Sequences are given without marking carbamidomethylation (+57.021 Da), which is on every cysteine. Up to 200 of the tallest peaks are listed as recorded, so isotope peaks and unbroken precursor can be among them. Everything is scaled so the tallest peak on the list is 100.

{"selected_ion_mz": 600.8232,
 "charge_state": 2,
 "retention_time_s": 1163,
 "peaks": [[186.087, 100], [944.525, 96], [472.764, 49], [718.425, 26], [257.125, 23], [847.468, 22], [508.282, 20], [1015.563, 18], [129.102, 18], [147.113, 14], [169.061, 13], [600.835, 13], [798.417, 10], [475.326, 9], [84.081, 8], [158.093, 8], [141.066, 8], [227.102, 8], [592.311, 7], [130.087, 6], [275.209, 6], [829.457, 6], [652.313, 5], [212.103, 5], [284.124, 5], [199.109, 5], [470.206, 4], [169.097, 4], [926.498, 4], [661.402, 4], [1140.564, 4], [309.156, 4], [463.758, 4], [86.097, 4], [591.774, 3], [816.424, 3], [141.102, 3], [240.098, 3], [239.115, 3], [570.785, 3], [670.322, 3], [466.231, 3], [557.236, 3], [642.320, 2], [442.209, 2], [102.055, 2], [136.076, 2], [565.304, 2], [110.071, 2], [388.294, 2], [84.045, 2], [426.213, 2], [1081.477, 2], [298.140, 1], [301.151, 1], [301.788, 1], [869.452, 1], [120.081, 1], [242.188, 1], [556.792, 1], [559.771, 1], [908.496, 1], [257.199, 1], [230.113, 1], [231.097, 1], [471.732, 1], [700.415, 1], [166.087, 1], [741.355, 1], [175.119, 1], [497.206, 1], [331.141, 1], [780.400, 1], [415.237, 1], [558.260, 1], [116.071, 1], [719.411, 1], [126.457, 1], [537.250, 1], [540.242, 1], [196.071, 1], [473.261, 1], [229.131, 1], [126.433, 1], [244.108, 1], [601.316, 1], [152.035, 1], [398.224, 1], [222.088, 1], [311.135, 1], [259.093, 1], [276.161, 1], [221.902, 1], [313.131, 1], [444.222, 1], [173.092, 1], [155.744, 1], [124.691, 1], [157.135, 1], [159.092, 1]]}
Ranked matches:
- ANAPEGWSLKK, 99%
Chemical formula: C54H85N15O16
Error: +1.6 ppm
From protein: 2,3-bisphosphoglycerate-independent phosphoglycerate mutase (SMACR_03693, A0A8S9A4J1)
Organism: Sordaria macrospora
Measured neutral mass: 1199.632 Da
Cleavage: one end was not made by the enzyme
Order not fixed by the main ion series: none
Marked peaks: 186.087 is b2, 944.525 is y8, 472.764 is y8^2+, 718.425 is y6, 257.125 is b3, 847.468 is y7, 508.282 is y9^2+, 1015.563 is y9, 129.102 is y1-H2O, 147.113 is y1, 169.061 is b2-NH3, 475.326 is y4, 84.081 is imm K-NH3, 158.093 is a2, 227.102 is internal PE, 592.311 is p-NH3^2+, 130.087 is y1-NH3, 275.209 is y2, 829.457 is y7-H2O, 284.124 is internal PEG, 199.109 is internal PE-CO, 470.206 is internal PEGW, 169.097 is internal AP, 661.402 is y5, 463.758 is y8-H2O^2+, 86.097 is imm L/I, 141.102 is internal AP-CO, 240.098 is b3-NH3, 239.115 is b3-H2O, 670.322 is internal PEGWSL, 557.236 is internal PEGWS, 102.055 is imm E, 565.304 is y10^2+, 388.294 is y3, 84.045 is imm E-H2O, 298.140 is internal APE, 242.188 is internal LK, 556.792 is y10-NH3^2+, 257.199 is y2-H2O, 700.415 is y6-H2O, 331.141 is internal GWS, 415.237 is y7-H2O^2+, 540.242 is b6, 229.131 is a3, 244.108 is internal GW, 313.131 is internal GWS-H2O, 444.222 is internal GWSL, 159.092 is imm W

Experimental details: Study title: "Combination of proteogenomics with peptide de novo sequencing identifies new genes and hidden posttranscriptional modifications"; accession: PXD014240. The sample analysed here came from Sordaria macrospora. Conditions of this sample: strain: R19027 (wild type); genotype: wild type; genome: PRJNA391581; material: mycelium; time: 7 days; medium: BMM liquid medium; method: trypsin digestion, pH 8. The digest was prepared with trypsin.